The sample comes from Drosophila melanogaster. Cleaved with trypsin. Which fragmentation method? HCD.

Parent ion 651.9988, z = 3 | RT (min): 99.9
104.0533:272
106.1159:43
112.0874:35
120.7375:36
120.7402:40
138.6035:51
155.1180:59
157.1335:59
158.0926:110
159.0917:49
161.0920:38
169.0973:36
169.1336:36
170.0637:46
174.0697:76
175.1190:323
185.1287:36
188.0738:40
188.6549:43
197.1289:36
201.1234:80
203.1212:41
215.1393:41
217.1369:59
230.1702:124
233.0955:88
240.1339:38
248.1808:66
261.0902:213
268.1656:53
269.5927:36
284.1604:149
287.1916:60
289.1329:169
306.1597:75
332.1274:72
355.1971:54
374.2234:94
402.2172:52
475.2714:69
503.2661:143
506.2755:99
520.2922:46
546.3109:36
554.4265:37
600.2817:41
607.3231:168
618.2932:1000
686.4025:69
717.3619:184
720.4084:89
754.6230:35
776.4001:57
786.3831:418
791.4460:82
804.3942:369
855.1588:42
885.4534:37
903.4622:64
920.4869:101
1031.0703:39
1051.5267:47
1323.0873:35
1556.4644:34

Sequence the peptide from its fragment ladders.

Given a precursor m/z of 651.9988 and a charge of 3+, the neutral mass equals 1952.975 Da.

For the y series, read from the C-terminus and start from water plus a proton (19.018):
y1 175.1190: +156.1012 = R
y2 306.1597: +131.0407 = M
y4 506.2755: +200.1158 = tentatively L/I + S, or T + V, order unknown
y5 607.3231: +101.0476 = T
y6 720.4084: +113.0853 = L/I
y7 791.4460: +71.0376 = A
y8 920.4869: +129.0409 = E
y9 1051.5267: +131.0398 = M
Gap from the last y ion to MH+: 902.46 = a gap, left open

The b ladder begins at 1.007 (a proton) and is read from the N-terminus:
b1 287.1916: +286.1843 = G with the terminal +229.16
b2 374.2234: +87.0318 = S
b3 503.2661: +129.0427 = E
b4 618.2932: +115.0271 = D
b5 717.3619: +99.0687 = V
b6 804.3942: +87.0323 = S
b7 903.4622: +99.0680 = V

Together the steps give (tmt)-GSEDVSVMEALT{200.1158}MR, with each open stretch written as its mass. Mass does not tell L from I, so L stands for either.

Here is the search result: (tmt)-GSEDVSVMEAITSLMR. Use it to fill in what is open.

200.1158: SL, 200.116 by calculation
Whole peptide: calculated 1952.975 Da, measured 1952.975.

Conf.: very strong
Explained peaks: 175.1190 y1, 306.1597 y2, 506.2755 y4, 607.3231 y5, 720.4084 y6, 791.4460 y7, 920.4869 y8, 1051.5267 y9, 287.1916 b1, 374.2234 b2, 503.2661 b3, 618.2932 b4, 717.3619 b5, 804.3942 b6, 903.4622 b7, 158.0926 y1-NH3, 289.1329 y2-NH3, 402.2172 y3-NH3, 600.2817 b4-H2O, 786.3831 b6-H2O, 885.4534 b7-H2O, 475.2714 a3, 776.4001 a6, 157.1335 int AI-CO, 185.1287 int AI, 197.1289 int IT-H2O, 201.1234 int SL, 215.1393 int IT, 233.0955 int ME-CO, 261.0902 int ME, 332.1274 int MEA, 104.0533 immonium M, 112.0874 immonium R-NH3, 230.1702 whole tag